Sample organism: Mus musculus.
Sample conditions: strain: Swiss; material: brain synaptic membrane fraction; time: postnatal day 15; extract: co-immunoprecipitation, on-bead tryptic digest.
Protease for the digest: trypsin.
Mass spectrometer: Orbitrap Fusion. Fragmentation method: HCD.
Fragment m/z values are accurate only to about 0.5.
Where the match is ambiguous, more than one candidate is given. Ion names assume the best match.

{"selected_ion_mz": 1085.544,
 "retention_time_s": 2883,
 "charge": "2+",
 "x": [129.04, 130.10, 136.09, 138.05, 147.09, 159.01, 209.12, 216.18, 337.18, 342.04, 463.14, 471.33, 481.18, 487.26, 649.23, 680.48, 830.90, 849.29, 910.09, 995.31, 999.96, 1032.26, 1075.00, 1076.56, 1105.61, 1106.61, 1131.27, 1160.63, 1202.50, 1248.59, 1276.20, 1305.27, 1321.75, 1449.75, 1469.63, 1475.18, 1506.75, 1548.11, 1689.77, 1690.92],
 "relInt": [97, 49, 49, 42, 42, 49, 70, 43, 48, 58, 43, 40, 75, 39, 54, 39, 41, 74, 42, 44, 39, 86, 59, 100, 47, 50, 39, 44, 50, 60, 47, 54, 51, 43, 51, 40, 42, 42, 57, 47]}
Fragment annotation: [(129.04, "y1-H2O"), (147.09, "y1"), (209.12, "b2"), (337.18, "b4"), (463.14, "b6-H2O"), (481.18, "b6"), (487.26, "y4"), (649.23, "b8"), (849.29, "b10"), (1076.56, "precursor-H2O^2+"), (1321.75, "y12"), (1689.77, "y16"), (1690.92, "y16 M+1")]
Putative IDs:
1. HAGAGSPATVGSMDTLETVQLK (90%)
Formula: C91H152N26O33S; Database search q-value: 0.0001; Protein: Testis-specific Y-encoded-like protein 5 (Tspyl5, Q69ZB3); Location: 184-205; Taxon: Mus musculus